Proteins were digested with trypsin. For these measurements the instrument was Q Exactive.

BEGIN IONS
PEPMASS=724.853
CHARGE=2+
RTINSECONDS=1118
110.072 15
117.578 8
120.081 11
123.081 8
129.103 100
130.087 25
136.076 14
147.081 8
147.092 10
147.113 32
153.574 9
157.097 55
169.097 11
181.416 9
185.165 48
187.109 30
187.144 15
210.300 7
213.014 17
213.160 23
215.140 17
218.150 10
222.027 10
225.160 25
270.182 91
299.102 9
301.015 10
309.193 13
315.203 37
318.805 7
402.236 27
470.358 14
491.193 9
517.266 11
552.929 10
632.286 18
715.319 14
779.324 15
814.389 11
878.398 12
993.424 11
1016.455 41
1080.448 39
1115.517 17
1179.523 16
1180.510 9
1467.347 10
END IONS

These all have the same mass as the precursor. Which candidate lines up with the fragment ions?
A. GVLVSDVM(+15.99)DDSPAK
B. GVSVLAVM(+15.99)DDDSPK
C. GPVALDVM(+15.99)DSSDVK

Option A.

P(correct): 99%
Labelled peaks:
147.11  y1
218.15  y2
315.20  y3
402.24  y4
517.27  y5
632.29  y6
779.32  y7
878.40  y8
993.42  y9
1080.45  y10
1179.52  y11
157.10  b2
270.18  b3
130.09  y1-NH3
1016.46  y10-CH4SO
1115.52  y11-CH4SO
129.10  a2
169.10  internal PA
185.17  internal VL-CO
187.11  internal VS
213.16  internal VL